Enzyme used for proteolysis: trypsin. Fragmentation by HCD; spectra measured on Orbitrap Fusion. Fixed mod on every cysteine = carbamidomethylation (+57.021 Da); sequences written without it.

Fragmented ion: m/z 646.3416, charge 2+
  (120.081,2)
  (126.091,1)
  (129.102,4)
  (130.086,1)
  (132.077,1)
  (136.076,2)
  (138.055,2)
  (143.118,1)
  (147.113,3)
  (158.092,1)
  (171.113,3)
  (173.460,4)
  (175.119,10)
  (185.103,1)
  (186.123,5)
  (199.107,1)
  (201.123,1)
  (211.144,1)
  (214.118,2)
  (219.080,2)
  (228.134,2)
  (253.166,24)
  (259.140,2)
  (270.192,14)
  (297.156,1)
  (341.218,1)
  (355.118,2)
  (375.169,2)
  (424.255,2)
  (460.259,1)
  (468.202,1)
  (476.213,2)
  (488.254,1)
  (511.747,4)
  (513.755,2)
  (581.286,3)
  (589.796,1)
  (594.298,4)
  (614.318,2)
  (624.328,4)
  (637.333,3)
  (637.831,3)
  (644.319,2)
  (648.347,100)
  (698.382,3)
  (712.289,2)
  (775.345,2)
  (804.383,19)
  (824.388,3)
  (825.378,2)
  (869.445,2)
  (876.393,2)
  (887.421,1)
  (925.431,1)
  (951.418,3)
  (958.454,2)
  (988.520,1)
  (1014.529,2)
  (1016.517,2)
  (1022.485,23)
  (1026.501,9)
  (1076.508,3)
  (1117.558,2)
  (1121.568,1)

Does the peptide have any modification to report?
Negative.

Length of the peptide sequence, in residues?
It contains 11 residues.

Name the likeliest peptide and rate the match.
#1 LRPTTEGNFTR - 99%

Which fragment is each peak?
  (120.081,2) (Imm-F)
  (126.091,1) (none)
  (129.102,4) (none)
  (130.086,1) (none)
  (132.077,1) (none)
  (136.076,2) (none)
  (138.055,2) (none)
  (143.118,1) (none)
  (147.113,3) (none)
  (158.092,1) (y1-NH3)
  (171.113,3) (none)
  (173.460,4) (none)
  (175.119,10) (y1)
  (185.103,1) (none)
  (186.123,5) (none)
  (199.107,1) (none)
  (201.123,1) (none)
  (211.144,1) (none)
  (214.118,2) (none)
  (219.080,2) (none)
  (228.134,2) (none)
  (253.166,24) (b2-NH3)
  (259.140,2) (y2-NH3)
  (270.192,14) (b2)
  (297.156,1) (none)
  (341.218,1) (none)
  (355.118,2) (none)
  (375.169,2) (none)
  (424.255,2) (none)
  (460.259,1) (none)
  (468.202,1) (none)
  (476.213,2) (none)
  (488.254,1) (none)
  (511.747,4) (y9^2)
  (513.755,2) (none)
  (581.286,3) (y10-NH3^2)
  (589.796,1) (y10^2)
  (594.298,4) (y5)
  (614.318,2) (none)
  (624.328,4) (none)
  (637.333,3) (prec-H2O^2)
  (637.831,3) (prec-NH3^2)
  (644.319,2) (none)
  (648.347,100) (none)
  (698.382,3) (b6)
  (712.289,2) (none)
  (775.345,2) (none)
  (804.383,19) (none)
  (824.388,3) (y7)
  (825.378,2) (none)
  (869.445,2) (b8)
  (876.393,2) (none)
  (887.421,1) (none)
  (925.431,1) (y8)
  (951.418,3) (none)
  (958.454,2) (none)
  (988.520,1) (a9)
  (1014.529,2) (none)
  (1016.517,2) (b9)
  (1022.485,23) (y9)
  (1026.501,9) (none)
  (1076.508,3) (none)
  (1117.558,2) (b10)
  (1121.568,1) (none)

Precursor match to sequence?
Error +0.5 ppm vs. calculated m/z 646.3413.